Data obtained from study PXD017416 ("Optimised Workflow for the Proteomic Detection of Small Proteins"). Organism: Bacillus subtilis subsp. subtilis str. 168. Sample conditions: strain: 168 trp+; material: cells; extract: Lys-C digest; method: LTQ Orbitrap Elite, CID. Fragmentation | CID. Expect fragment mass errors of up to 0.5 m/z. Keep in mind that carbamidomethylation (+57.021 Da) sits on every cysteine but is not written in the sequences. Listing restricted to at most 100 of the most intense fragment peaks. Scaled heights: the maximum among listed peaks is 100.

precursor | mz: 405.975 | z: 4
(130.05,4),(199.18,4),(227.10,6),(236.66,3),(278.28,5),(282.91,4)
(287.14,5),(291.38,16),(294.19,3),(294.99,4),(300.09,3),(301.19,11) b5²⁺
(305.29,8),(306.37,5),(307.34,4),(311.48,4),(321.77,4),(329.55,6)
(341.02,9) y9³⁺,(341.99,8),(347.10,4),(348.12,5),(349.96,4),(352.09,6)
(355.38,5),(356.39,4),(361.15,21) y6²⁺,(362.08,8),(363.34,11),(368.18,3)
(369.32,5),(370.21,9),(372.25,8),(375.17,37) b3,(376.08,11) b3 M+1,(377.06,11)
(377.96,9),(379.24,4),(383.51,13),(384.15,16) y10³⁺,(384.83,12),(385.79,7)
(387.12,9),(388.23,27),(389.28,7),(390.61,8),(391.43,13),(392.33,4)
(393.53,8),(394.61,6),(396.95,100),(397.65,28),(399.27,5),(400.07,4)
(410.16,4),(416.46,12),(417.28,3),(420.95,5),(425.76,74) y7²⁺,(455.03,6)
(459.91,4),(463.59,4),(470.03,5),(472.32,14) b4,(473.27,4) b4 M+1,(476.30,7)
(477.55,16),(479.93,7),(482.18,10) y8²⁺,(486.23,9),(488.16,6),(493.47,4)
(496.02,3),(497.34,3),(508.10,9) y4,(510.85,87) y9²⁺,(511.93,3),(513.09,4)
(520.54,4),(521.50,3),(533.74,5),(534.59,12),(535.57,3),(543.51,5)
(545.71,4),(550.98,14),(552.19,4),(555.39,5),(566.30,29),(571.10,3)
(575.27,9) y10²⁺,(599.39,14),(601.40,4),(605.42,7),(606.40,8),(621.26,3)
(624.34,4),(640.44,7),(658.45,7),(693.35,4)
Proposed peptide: KFVPEGIEGRTPYK (confident)
Elemental formula: C75H117N19O21
Calculated mass: 1619.8671 Da
Species: Bacillus subtilis
Order not fixed by the main ion series: K1-V3, G9-R10, T11-K14